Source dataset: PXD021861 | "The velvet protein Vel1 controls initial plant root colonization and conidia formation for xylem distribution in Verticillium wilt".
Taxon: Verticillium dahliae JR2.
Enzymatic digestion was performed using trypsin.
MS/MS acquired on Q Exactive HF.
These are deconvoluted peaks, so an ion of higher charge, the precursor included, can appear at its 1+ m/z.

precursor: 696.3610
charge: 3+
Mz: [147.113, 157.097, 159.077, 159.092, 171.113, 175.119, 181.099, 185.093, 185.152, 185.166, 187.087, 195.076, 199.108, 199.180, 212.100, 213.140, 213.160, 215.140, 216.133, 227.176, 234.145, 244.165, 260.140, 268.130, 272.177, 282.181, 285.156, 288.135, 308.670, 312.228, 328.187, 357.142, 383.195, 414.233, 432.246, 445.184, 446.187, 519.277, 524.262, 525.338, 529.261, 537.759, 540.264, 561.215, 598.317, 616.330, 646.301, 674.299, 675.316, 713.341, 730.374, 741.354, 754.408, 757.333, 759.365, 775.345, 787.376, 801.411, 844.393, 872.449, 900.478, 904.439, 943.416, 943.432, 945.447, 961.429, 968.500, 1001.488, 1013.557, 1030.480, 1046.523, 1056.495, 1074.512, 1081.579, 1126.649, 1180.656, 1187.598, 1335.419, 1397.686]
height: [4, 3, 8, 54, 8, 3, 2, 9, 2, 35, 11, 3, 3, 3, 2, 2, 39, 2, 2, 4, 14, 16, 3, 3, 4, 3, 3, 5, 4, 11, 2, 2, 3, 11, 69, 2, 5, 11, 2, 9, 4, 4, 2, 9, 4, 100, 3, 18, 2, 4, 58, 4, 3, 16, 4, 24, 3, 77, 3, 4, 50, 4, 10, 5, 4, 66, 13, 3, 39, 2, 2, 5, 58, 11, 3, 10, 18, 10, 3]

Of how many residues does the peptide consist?
Peptide length = 19 residues.

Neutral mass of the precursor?
It comes to 2086.061 Da, via (m/z − 1.00728) × 3.

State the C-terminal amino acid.
Lysine (K).

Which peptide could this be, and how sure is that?
SDKDDITWLLVANPSPTSK
Est. probability: 0.99

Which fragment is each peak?
147.113  y1 +K
234.145  y2 +S
432.246  y4 +PT
519.277  y5 +S
260.140  y5++
616.330  y6 +P
308.670  y6++
730.374  y7 +N
801.411  y8 +A
900.478  y9 +V
1013.557  y10 +L
1126.649  y11 +L
446.187  b4
561.215  b5 +D
674.299  b6 +I
775.345  b7 +T
961.429  b8 +W
1074.512  b9 +L
537.759  b9++
1187.598  b10 +L
216.133  y2-H2O
414.233  y4-H2O
598.317  y6-H2O
713.341  y7-NH3
757.333  b7-H2O
943.416  b8-H2O
1056.495  b9-H2O
646.301  a6
1046.523  a9
157.097  internal PS-CO
171.113  internal VA
181.099  internal PT-H2O
185.093  internal PS
185.166  internal LV-CO
199.108  internal PT
199.180  internal LL-CO
213.160  internal LV
215.140  internal IT
227.176  internal LL
285.156  internal VAN
288.135  internal TW
383.195  internal PSPT